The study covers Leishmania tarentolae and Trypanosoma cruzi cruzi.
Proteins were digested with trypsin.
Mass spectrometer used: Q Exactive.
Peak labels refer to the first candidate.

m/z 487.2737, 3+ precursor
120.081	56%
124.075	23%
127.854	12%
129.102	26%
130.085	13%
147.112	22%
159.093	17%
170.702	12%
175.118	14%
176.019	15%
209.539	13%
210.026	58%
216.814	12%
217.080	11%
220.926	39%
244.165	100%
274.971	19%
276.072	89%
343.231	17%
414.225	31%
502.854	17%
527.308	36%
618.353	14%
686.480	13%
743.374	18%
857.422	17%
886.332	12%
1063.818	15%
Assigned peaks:
mz,ion
147.112,y1
244.165,y2
343.231,y3
414.225,b3
527.308,b4
743.374,b6
857.422,b7
129.102,y1-18
130.085,y1-17
217.080,internal-TD
120.081,imm. F
159.093,imm. W
Best hit: RWALTDNFLVPK [firm]
Modified residues: none; Monoisotopic mass: 1458.7983 Da; Error: +0.6 ppm; Matched intensity: 49%; Cleavages seen: 7 of 11; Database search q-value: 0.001; Measured neutral mass: 1458.799 Da; Residues whose order the peaks leave open: R1-A3, T5-D6, F8-L9